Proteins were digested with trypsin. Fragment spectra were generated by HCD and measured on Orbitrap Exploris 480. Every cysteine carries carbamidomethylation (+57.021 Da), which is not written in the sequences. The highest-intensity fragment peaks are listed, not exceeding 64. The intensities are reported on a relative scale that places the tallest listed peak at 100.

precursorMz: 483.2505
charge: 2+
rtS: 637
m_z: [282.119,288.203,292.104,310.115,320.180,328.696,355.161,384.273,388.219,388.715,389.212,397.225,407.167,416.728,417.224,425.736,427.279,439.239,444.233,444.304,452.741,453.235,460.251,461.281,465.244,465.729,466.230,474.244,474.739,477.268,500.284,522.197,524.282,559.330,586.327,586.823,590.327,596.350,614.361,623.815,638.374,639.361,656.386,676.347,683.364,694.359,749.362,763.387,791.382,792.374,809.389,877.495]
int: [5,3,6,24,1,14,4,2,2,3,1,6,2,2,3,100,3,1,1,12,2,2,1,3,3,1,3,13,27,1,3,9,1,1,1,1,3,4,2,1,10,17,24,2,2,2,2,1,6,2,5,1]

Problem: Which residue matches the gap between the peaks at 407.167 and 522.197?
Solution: Taking the difference yields 115.030, in agreement with aspartate (D), residue mass 115.027.

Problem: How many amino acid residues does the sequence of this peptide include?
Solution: 8 residues in total.

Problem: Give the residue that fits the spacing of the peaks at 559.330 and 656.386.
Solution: Taking the difference yields 97.056, in agreement with proline (P), residue mass 97.053.

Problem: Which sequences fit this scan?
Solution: DGHPDLRR
Estimated probability: 99%

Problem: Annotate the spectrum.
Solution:
444.304,y3
559.330,y4
656.386,y5
328.696,y5^2+
397.225,y6^2+
425.736,y7^2+
310.115,b3
407.167,b4
522.197,b5
791.382,b7
427.279,y3-NH3
638.374,y5-H2O
639.361,y5-NH3
320.180,y5-NH3^2+
388.219,y6-H2O^2+
388.715,y6-NH3^2+
416.728,y7-H2O^2+
417.224,y7-NH3^2+
292.104,b3-H2O
282.119,a3
763.387,a7
474.244,precursor-H2O^2+
474.739,precursor-NH3^2+